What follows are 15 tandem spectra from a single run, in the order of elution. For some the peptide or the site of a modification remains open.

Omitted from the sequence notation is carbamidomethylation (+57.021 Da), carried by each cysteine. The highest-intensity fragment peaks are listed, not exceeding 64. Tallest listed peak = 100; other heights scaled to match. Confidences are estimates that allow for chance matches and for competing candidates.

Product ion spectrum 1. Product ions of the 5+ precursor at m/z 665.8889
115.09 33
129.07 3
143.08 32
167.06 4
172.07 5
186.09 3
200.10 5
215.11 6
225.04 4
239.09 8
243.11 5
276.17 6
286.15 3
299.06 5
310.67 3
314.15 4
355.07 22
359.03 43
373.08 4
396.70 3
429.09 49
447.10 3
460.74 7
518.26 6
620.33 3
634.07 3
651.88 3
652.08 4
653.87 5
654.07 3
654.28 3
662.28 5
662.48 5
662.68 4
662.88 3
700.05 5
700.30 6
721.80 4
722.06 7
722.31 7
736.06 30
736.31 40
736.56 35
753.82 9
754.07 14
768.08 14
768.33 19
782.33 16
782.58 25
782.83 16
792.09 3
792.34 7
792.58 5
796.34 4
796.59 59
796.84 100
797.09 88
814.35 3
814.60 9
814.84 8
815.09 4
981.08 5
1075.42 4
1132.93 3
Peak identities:
a2: 115.09
b2: 143.08
b3: 200.10
y2: 276.17
a5: 286.15
y5++: 310.67
b5: 314.15
y7++: 396.70
y8++: 460.74
y9++: 518.26
y5: 620.33
precursor-H2O^5: 662.28
precursor-NH3^5: 662.48
precursor-NH3^5 isotope: 662.68
precursor-NH3^5 2nd isotope: 662.88
b16-H2O++: 700.30
y26+++: 981.08
Suggested sequence: AAGGGAGSSEDDAQSRRDEQDDDDKGDSKETR (prob. 90%)
Modifications: none | Observed mass: 3324.408 Da

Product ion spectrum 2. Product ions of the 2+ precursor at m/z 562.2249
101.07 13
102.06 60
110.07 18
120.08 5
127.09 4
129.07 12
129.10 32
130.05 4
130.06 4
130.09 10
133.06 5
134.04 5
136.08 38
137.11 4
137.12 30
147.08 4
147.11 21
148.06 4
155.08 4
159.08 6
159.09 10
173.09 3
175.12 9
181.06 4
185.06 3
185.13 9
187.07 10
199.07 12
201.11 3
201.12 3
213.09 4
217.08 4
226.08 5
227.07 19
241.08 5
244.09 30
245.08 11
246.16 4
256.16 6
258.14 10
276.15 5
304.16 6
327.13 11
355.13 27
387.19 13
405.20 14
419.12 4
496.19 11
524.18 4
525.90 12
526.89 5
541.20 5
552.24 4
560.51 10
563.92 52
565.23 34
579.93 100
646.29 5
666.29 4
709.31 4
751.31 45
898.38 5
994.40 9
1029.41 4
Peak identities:
a1: 102.06
y1-H2O: 129.10
y1-NH3: 130.09
y1: 147.11
imm. W: 159.09
b2-H2O: 226.08
b2-NH3: 227.07
b2: 244.09
y2-H2O: 258.14
y2: 276.15
b3-H2O: 355.13
y3-H2O: 387.19
y3: 405.20
internal CEE: 419.12
b4-H2O: 541.20
y4: 565.23
y5: 751.31
Suggested sequence: ENQ[Deamidated]WCEEK (prob. 70%); or EN[Deamidated]QWCEEK (prob. 30%)
Observed mass: 1122.435 Da

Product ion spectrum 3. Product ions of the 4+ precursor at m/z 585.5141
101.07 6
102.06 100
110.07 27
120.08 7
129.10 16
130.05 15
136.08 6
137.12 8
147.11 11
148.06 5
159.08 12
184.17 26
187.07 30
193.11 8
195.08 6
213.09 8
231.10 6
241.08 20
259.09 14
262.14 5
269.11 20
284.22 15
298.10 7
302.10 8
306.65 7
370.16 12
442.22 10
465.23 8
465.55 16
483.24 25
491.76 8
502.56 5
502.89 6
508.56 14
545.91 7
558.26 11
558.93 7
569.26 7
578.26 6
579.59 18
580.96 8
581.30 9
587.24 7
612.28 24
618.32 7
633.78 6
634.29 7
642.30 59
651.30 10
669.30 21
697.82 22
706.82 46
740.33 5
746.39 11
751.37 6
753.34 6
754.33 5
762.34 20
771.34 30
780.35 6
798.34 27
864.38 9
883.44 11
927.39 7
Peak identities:
imm. Q: 101.07
imm. E: 102.06
imm. H: 110.07
y1-H2O: 129.10
y1: 147.11
internal EG-CO: 159.08
internal EG: 187.07
internal EE-CO: 231.10
internal EE-H2O: 241.08
internal EE: 259.09
y2: 262.14
b2: 269.11
internal EN[Deamidated]G: 302.10
b5++: 306.65
b3: 370.16
y7++: 442.22
b4-H2O: 465.23
b4: 483.24
y8++: 491.76
b5: 612.28
y5: 618.32
y11-NH3++: 633.78
y11-NH3++ isotope: 634.29
y11++: 642.30
b6-H2O: 651.30
b6: 669.30
y12-H2O++: 697.82
y12++: 706.82
y6: 746.39
y13-H2O++: 762.34
y13++: 771.34
b7-H2O: 780.35
b7: 798.34
y15++: 864.38
y7: 883.44
b8: 927.39
Suggested sequence: HMTLEGEEEN[Deamidated]GEVHQAREDK (prob. 99%)
Modifications: deamidation on N10 | Observed mass: 2338.027 Da

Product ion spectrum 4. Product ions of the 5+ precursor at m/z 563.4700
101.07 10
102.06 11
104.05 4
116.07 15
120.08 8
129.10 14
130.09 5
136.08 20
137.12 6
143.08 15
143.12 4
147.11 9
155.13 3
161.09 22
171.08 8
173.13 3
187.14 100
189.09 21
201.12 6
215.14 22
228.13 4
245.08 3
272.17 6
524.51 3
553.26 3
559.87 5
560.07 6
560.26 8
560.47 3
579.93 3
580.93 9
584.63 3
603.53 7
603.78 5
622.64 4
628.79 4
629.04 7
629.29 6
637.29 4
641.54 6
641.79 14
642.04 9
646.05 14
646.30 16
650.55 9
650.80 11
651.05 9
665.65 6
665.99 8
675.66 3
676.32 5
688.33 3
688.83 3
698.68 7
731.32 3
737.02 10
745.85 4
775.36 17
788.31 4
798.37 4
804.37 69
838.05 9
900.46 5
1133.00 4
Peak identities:
imm. E: 102.06
y1-H2O: 129.10
y1-NH3: 130.09
imm. Y: 136.08
y1: 147.11
internal ST-CO: 161.09
internal ST-H2O: 171.08
internal LS-CO: 173.13
a2: 187.14
internal ST: 189.09
internal LS: 201.12
b2: 215.14
internal ED: 245.08
precursor-H2O^5: 559.87
y15+++: 622.64
y16+++: 665.65
y16+++ isotope: 665.99
y17+++: 698.68
y18+++: 737.02
y19+++: 775.36
y20+++: 804.37
y21+++: 838.05
Suggested sequence: TLSTSDDVEDRENEKGRLEEAYEK (prob. 90%)
Modifications: none | Observed mass: 2812.314 Da

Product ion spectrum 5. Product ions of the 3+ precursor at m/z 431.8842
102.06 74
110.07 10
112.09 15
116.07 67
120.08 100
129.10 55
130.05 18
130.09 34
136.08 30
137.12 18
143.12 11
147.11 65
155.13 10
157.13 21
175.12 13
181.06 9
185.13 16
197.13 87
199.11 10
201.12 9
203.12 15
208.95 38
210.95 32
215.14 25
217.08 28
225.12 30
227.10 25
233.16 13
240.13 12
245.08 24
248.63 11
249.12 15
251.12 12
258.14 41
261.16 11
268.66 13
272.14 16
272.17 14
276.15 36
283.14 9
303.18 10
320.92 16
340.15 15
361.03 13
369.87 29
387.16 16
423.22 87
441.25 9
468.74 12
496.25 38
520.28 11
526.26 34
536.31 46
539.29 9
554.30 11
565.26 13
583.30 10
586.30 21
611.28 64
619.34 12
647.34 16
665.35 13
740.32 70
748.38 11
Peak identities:
a1: 102.06
imm. R-NH3: 112.09
imm. F: 120.08
y1-H2O: 129.10
y1-NH3: 130.09
y1: 147.11
a2: 215.14
internal N[Deamidated]E-CO: 217.08
b2-H2O: 225.12
internal LF-CO: 233.16
internal N[Deamidated]E: 245.08
b4-H2O++: 248.63
b4-NH3++: 249.12
y2-H2O: 258.14
internal LF: 261.16
y4++: 268.66
internal DR: 272.14
y2: 276.15
b3-H2O: 340.15
internal DRN[Deamidated]: 387.16
y3: 423.22
y7++: 468.74
b4-H2O: 496.25
y8++: 526.26
y4: 536.31
b9-H2O++: 565.26
b5-H2O: 611.28
y5-H2O: 647.34
y5: 665.35
b6-H2O: 740.32
Suggested sequence: ELDRN[Deamidated]ELFEK (prob. 99%)
Modifications: deamidation on N5 | Observed mass: 1292.631 Da

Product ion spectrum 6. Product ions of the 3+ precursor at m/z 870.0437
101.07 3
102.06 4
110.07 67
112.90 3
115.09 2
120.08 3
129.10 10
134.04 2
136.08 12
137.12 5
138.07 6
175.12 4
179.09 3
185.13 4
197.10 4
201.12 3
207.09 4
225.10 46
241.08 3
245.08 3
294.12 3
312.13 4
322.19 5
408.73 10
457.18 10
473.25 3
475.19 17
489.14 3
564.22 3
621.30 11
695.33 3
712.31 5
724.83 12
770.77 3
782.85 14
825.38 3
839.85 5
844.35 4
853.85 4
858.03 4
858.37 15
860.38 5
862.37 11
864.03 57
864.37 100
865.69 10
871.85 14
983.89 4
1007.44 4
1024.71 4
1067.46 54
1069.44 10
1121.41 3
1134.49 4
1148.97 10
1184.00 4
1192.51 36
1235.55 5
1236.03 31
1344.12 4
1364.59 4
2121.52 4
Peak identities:
imm. E: 102.06
imm. H: 110.07
imm. F: 120.08
imm. Y: 136.08
y1: 175.12
a2: 197.10
b2-H2O: 207.09
b2: 225.10
internal ED: 245.08
b3-H2O: 294.12
b3: 312.13
y7++: 408.73
b4-H2O: 457.18
y8++: 473.25
b4: 475.19
y13++: 724.83
y15++: 839.85
precursor-H2O+++: 864.03
precursor-NH3+++: 864.37
y20++: 1067.46
y22-NH3++: 1184.00
y22++: 1192.51
y23++: 1236.03
Suggested sequence: HSSYPAGTEDDEGMGEEPSPFRGR (prob. 90%)
Modifications: none | Observed mass: 2607.109 Da

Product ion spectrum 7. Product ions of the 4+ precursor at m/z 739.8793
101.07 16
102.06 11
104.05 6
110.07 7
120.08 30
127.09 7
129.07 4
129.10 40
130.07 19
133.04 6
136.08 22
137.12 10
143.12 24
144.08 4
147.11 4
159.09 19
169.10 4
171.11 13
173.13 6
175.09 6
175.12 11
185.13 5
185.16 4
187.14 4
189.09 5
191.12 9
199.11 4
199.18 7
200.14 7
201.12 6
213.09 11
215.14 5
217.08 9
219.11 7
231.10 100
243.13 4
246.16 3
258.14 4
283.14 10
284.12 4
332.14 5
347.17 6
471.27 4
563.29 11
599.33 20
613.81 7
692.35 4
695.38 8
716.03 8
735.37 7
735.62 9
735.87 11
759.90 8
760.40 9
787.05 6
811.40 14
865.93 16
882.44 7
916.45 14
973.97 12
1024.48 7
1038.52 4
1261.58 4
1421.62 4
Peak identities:
imm. Q: 101.07
imm. E: 102.06
imm. F: 120.08
imm. W: 159.09
y1: 175.12
b5: 471.27
b11++: 563.29
b6: 599.33
b12++: 613.81
y17+++: 692.35
y11++: 695.38
y18+++: 716.03
precursor-H2O++++: 735.37
precursor-NH3++++: 735.62
precursor-NH3++++ isotope: 735.87
y12++: 759.90
y12++ isotope: 760.40
b8: 811.40
y14++: 865.93
b9: 882.44
y15++: 916.45
y16++: 973.97
Suggested sequence: RAAATQPDAKDTPDEPWAFPAREFLR (prob. 90%)
Modifications: none | Observed mass: 2955.488 Da

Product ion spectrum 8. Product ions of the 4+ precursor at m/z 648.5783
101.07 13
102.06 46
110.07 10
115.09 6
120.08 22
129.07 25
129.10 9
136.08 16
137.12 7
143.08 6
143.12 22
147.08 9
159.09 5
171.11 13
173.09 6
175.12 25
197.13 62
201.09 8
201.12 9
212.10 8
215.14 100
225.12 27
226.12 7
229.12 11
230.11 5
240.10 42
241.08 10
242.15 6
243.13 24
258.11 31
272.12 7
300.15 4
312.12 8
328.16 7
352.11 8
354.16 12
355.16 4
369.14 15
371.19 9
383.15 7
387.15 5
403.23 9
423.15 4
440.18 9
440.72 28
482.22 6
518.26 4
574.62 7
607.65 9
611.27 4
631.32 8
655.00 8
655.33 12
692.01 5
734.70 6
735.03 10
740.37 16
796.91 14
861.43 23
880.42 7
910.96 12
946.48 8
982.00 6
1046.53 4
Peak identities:
imm. Q: 101.07
a1: 102.06
imm. H: 110.07
internal AA-CO: 115.09
internal AA: 143.08
internal AV-CO: 143.12
internal AV: 171.11
internal EA-CO: 173.09
y1: 175.12
internal EA: 201.09
internal LS: 201.12
a2: 215.14
b2-H2O: 225.12
internal PQ: 226.12
internal VE: 229.12
internal EQ-CO: 230.11
internal EQ-H2O: 240.10
internal QL: 242.15
b2: 243.13
internal EQ: 258.11
internal EAA: 272.12
internal AVE: 300.15
y5++: 328.16
b3-H2O: 354.16
internal EQE-H2O: 369.14
internal IEQ: 371.19
internal EQE: 387.15
y3: 403.23
y7++: 440.72
b4-H2O: 482.22
y4: 518.26
y14+++: 574.62
y15+++: 607.65
b5-H2O: 611.27
y16+++: 631.32
y17+++: 655.00
b18+++: 692.01
y12++: 740.37
y13++: 796.91
y14++: 861.43
y7: 880.42
y15++: 910.96
y16++: 946.48
y17++: 982.00
y18++: 1046.53
Suggested sequence: EIEQEAAVELSQLRDPQHDLDR (prob. 90%)
Modifications: none | Observed mass: 2590.284 Da

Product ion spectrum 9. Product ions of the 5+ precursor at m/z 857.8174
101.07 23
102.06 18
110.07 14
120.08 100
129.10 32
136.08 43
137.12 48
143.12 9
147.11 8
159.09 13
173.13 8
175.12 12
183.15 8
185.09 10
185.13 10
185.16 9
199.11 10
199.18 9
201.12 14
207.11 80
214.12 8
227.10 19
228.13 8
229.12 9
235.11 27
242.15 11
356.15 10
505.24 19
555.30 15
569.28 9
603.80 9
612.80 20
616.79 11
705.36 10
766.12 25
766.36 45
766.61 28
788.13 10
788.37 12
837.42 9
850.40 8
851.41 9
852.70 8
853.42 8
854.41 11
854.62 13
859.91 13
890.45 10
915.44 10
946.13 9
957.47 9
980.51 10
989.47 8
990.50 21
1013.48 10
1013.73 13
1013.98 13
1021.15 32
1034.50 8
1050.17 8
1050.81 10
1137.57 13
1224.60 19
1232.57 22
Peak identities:
imm. Q: 101.07
imm. E: 102.06
imm. F: 120.08
y1: 175.12
a2: 207.11
b2: 235.11
internal PEE: 356.15
y5: 505.24
b12-H2O++: 603.80
b12++: 612.80
y12++: 616.79
y7: 705.36
precursor-NH3^5: 854.41
b10: 990.50
y27+++: 1021.15
y28+++: 1050.17
b11: 1137.57
b12: 1224.60
y12: 1232.57
Suggested sequence: SFGTRPLSSGFSPEEAQQQDEEFEKKIPSVEDSLGEGSR (prob. 60%)
Observed mass: 4284.051 Da

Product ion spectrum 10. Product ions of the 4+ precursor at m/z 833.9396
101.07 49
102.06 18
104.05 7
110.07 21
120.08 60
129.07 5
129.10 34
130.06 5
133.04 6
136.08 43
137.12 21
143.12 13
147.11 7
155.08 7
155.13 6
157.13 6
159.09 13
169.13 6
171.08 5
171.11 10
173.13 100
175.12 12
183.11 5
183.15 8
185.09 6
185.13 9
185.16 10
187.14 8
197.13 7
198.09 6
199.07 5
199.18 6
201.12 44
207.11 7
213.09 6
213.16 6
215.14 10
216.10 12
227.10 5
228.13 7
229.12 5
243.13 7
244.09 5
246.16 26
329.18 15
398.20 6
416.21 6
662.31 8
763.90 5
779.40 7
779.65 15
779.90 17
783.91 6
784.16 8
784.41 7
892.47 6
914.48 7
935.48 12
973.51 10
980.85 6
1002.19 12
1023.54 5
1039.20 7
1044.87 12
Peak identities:
imm. Q: 101.07
imm. E: 102.06
imm. M: 104.05
a2: 173.13
y1: 175.12
b2-H2O: 183.11
b2: 201.12
y2: 246.16
b3: 329.18
b4-H2O: 398.20
b4: 416.21
y27++++: 783.91
y27++++ isotope: 784.16
y27++++ 2nd isotope: 784.41
y23+++: 892.47
y24+++: 935.48
y26+++: 1002.19
y27+++: 1044.87
Suggested sequence: TVQSLEIDLDSM[Oxidation]RNLKASLENSLREVEAR (prob. 90%)
Modifications: oxidation on M12 | Observed mass: 3331.729 Da

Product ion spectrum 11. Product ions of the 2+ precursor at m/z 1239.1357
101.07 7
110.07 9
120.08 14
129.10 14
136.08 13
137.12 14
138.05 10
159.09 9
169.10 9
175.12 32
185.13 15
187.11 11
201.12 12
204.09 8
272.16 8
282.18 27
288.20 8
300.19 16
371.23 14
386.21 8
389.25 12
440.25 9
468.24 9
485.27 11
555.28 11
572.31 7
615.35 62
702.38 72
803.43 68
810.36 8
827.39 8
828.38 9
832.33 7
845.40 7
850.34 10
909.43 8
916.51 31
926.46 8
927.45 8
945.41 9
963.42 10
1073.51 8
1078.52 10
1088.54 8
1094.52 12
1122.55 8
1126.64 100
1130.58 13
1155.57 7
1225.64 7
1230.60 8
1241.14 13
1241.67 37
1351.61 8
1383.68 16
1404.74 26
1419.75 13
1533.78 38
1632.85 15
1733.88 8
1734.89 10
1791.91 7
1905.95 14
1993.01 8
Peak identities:
imm. Y: 136.08
b2-H2O: 169.10
y1: 175.12
internal LA: 185.13
b2: 187.11
internal SL: 201.12
internal SLA: 272.16
b3-H2O: 282.18
y2: 288.20
b3: 300.19
b4: 371.23
internal SLAN: 386.21
y3: 389.25
b5-NH3: 468.24
b5: 485.27
b6-NH3: 555.28
b6: 572.31
y5: 615.35
y6: 702.38
y7: 803.43
b9-H2O: 827.39
b9: 845.40
y8: 916.51
b10-H2O: 926.46
b10-NH3: 927.45
b11: 1073.51
y10: 1126.64
precursor-NH3++: 1230.60
y11: 1241.67
b13: 1351.61
y12: 1404.74
y13: 1533.78
y14: 1632.85
y15: 1733.88
y15 isotope: 1734.89
y17: 1905.95
Suggested sequence: VSLANSN[Deamidated]GTVEYDPLLTSPETLR (prob. 99%)
Modifications: deamidation on N7 | Observed mass: 2476.257 Da

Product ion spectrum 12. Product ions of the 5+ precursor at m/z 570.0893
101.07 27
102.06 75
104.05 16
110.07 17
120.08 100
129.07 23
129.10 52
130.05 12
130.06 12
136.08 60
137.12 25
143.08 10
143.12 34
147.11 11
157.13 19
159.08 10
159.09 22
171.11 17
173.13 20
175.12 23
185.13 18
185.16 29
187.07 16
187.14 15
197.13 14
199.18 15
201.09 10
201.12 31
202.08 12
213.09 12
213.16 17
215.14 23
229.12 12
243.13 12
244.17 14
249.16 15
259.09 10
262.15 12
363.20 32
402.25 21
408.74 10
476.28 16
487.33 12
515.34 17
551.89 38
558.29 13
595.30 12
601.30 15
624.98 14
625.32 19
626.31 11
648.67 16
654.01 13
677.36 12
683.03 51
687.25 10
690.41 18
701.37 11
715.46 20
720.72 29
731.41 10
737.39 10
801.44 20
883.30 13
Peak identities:
a2: 101.07
imm. E: 102.06
imm. M: 104.05
imm. H: 110.07
b2: 129.07
y1-H2O: 129.10
imm. Y: 136.08
y1: 147.11
y2-NH3: 201.12
y4++: 244.17
y4: 487.33
y16+++: 654.01
y17+++: 683.03
b7: 687.25
y18+++: 720.72
y6: 731.41
y13++: 801.44
Suggested sequence: AGEGNEEISNMIHSYIKEIEDLRAK (prob. 90%)
Modifications: none | Observed mass: 2845.410 Da

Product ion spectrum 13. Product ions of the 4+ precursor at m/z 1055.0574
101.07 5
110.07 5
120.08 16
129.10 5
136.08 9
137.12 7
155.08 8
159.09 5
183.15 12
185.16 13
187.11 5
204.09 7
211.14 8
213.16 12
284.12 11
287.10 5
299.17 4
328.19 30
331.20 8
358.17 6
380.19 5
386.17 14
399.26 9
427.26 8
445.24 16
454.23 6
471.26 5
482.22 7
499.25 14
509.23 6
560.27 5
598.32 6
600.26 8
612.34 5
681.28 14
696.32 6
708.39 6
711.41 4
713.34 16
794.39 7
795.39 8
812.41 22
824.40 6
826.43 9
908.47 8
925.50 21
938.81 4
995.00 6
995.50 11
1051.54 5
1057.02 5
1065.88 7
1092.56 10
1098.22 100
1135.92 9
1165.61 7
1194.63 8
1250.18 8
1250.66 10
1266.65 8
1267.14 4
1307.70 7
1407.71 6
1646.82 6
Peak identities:
imm. Q: 101.07
imm. H: 110.07
imm. F: 120.08
y1-H2O: 129.10
imm. Y: 136.08
internal PG: 155.08
internal LP-CO: 183.15
a2: 185.16
internal LP: 211.14
b2: 213.16
internal N[Deamidated]GN: 287.10
internal GIQ: 299.17
b3: 328.19
y3: 331.20
internal PPGQ: 380.19
internal VN[Deamidated]GN: 386.17
a4: 399.26
b4: 427.26
y4: 445.24
internal PPGQE: 509.23
y5: 560.27
b7-NH3: 696.32
b7: 713.34
b8-NH3: 795.39
b8: 812.41
b9-NH3: 908.47
b9: 925.50
y17++: 995.00
y17++ isotope: 995.50
y18++: 1051.54
y29+++: 1065.88
y19-NH3++: 1092.56
y30+++: 1098.22
y31+++: 1135.92
y22++: 1250.18
y30++: 1646.82
Suggested sequence: IVDVN[Deamidated]GNVLPPGQEGDIGIQVLPNRPFGLFTHYVDNPSK (prob. 65%); or IVDVNGN[Deamidated]VLPPGQEGDIGIQVLPNRPFGLFTHYVDNPSK (prob. 25%)
Observed mass: 4216.200 Da

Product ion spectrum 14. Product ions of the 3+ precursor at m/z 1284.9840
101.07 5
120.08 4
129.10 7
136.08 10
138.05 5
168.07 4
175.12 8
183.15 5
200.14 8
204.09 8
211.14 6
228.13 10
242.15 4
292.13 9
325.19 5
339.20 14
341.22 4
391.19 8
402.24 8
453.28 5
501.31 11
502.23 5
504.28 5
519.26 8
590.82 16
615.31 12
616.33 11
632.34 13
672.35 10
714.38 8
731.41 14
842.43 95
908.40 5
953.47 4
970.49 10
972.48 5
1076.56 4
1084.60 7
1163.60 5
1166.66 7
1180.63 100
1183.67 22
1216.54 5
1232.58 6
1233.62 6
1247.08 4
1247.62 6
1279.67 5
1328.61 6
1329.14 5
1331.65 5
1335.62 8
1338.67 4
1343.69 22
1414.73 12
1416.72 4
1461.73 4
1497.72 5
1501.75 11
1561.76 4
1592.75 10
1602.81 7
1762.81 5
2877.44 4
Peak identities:
a1: 101.07
imm. F: 120.08
imm. Y: 136.08
y1: 175.12
internal PL-CO: 183.15
a2: 200.14
internal PL: 211.14
b2: 228.13
internal QI: 242.15
internal YQ: 292.13
internal PLN: 325.19
internal PLQ: 339.20
internal QIV: 341.22
b3: 391.19
y3: 402.24
internal KPLN: 453.28
y4: 501.31
b4-NH3: 502.23
internal VYQI: 504.28
b4: 519.26
y10++: 590.82
b5-NH3: 615.31
y5: 616.33
b5: 632.34
y11++: 672.35
b6-NH3: 714.38
b6: 731.41
y7: 842.43
y8-NH3: 953.47
y8: 970.49
y10-NH3: 1163.60
b10-NH3: 1166.66
y10: 1180.63
b10: 1183.67
b21-NH3++: 1247.08
y22++: 1335.62
y11: 1343.69
y12: 1414.73
y25++: 1497.72
y13: 1501.75
y26++: 1561.76
y14: 1602.81
Suggested sequence: QVYQIVKPLNPN[Deamidated]FCFLQCTSAYPLQPEDVNLR (prob. 60%); or QVYQIVKPLNPNFCFLQ[Deamidated]CTSAYPLQPEDVNLR (prob. 35%)
Observed mass: 3851.930 Da

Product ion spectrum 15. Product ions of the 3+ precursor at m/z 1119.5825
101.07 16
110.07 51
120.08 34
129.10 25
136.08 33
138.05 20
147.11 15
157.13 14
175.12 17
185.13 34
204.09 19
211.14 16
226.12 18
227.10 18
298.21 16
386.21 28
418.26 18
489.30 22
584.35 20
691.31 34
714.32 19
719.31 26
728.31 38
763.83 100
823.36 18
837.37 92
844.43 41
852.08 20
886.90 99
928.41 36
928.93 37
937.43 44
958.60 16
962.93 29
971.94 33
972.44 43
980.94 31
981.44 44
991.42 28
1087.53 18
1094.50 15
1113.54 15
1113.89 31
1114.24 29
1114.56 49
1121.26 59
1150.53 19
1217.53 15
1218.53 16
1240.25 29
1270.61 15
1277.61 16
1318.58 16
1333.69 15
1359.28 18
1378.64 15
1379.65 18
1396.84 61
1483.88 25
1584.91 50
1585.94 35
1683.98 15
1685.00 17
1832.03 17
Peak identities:
imm. H: 110.07
imm. F: 120.08
y1-H2O: 129.10
y1: 147.11
internal AL-CO: 157.13
internal AL: 185.13
internal PE: 227.10
internal LAI: 298.21
y4: 418.26
y5: 489.30
b6: 691.31
b13-H2O++: 719.31
b13++: 728.31
b14++: 763.83
b15++: 837.37
b16++: 886.90
b17-H2O++: 928.41
b17-NH3++: 928.93
b17++: 937.43
y10: 958.60
b18-H2O++: 971.94
b18-NH3++: 972.44
b18++: 980.94
b18++ isotope: 981.44
b9: 991.42
precursor-NH3+++: 1113.89
b21++: 1150.53
b11: 1217.53
b11 isotope: 1218.53
b24-NH3++: 1277.61
b12: 1318.58
y26++: 1333.69
y14: 1396.84
y15: 1483.88
y16: 1584.91
y17: 1683.98
y17 isotope: 1685.00
Suggested sequence: NFTGRN[Deamidated]DANPETHAFVTSPEIVTALAIAGTLK (prob. 70%); or N[Deamidated]FTGRNDANPETHAFVTSPEIVTALAIAGTLK (prob. 15%); or NFTGRNDAN[Deamidated]PETHAFVTSPEIVTALAIAGTLK (prob. 5%)
Observed mass: 3355.726 Da

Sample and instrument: Sample species: Homo sapiens. Sample conditions: material: prostate tissue (FFPE radical prostatectomy); extract: whole cell protein extract, SAX fractionated; method: Super-SILAC spike-in reference, Q Exactive. The protease used was trypsin. The method of fragmentation was HCD.